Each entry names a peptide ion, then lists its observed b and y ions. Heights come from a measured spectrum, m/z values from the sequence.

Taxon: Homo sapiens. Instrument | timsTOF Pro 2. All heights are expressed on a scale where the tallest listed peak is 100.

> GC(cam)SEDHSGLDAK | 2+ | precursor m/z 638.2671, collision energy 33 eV
```text
1129.422   41 <b11>
1058.475   76 <y10>
1058.384   58 <b10>
971.443   17 <y9>
943.357   19 <b9>
842.400   36 <y8>
830.273   44 <b8>
727.373   73 <y7>
686.220   36 <b6>
590.314   19 <y6>
503.282   39 <y5>
434.134   20 <b4>
333.177   36 <y3>
305.091   100 <b3>
218.150   47 <y2>
218.059   71 <b2>
```

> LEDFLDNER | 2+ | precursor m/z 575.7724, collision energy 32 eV
```text
1037.453   41 <y8>
908.411   95 <y7>
793.384   47 <y6>
646.315   59 <y5>
618.313   48 <b5>
533.231   49 <y4>
505.229   22 <b4>
418.204   100 <y3>
358.161   54 <b3>
304.162   26 <y2>
243.134   94 <b2>
```

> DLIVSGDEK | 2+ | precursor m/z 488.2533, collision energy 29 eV
```text
747.388   50 <y7>
634.304   100 <y6>
585.324   9 <b6>
535.236   89 <y5>
448.204   25 <y4>
441.271   17 <b4>
391.182   14 <y3>
342.202   37 <b3>
276.155   23 <y2>
229.118   12 <b2>
```

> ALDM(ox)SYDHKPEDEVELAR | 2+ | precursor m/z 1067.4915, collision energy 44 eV
```text
1077.467   41 <b9>
1057.516   38 <y9>
949.372   18 <b8>
812.313   84 <b7>
716.394   23 <y6>
587.351   52 <y5>
488.283   96 <y4>
300.155   100 <b3>
```

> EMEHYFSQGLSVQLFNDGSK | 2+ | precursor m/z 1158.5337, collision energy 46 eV
```text
1264.653   51 <y12>
1109.436   56 <b9>
780.389   27 <y7>
527.192   60 <b4>
520.236   27 <y5>
291.166   100 <y3>
```

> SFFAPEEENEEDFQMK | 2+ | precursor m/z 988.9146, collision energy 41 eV
```text
1524.616   9 <y12>
808.351   45 <b7>
679.309   10 <b6>
668.307   26 <y5>
553.280   48 <y4>
453.213   73 <b4>
406.212   58 <y3>
382.176   100 <b3>
278.153   26 <y2>
235.108   20 <b2>
```

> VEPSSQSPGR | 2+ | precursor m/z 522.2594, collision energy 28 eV
```text
815.401   94 <y8>
718.348   100 <y7>
631.316   78 <y6>
628.294   72 <b6>
544.284   85 <y5>
416.225   74 <y4>
329.193   76 <y3>
232.140   85 <y2>
```

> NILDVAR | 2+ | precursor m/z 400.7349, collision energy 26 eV
```text
686.420   14 <y6>
573.336   100 <y5>
555.314   7 <b5>
460.251   33 <y4>
345.224   25 <y3>
246.156   16 <y2>
```

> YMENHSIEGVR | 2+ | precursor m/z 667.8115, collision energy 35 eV
```text
1040.512   35 <y9>
1004.414   24 <b8>
911.469   10 <y8>
875.372   21 <b7>
797.426   69 <y7>
762.288   10 <b6>
675.255   49 <b5>
660.367   100 <y6>
573.336   43 <y5>
538.197   11 <b4>
460.251   53 <y4>
331.209   11 <y3>
```

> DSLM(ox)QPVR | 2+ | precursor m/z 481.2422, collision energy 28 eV
```text
846.450   9 <y7>
759.418   14 <y6>
646.334   37 <y5>
591.244   16 <b5>
499.299   56 <y4>
463.186   16 <b4>
371.240   100 <y3>
316.150   10 <b3>
274.187   4 <y2>
```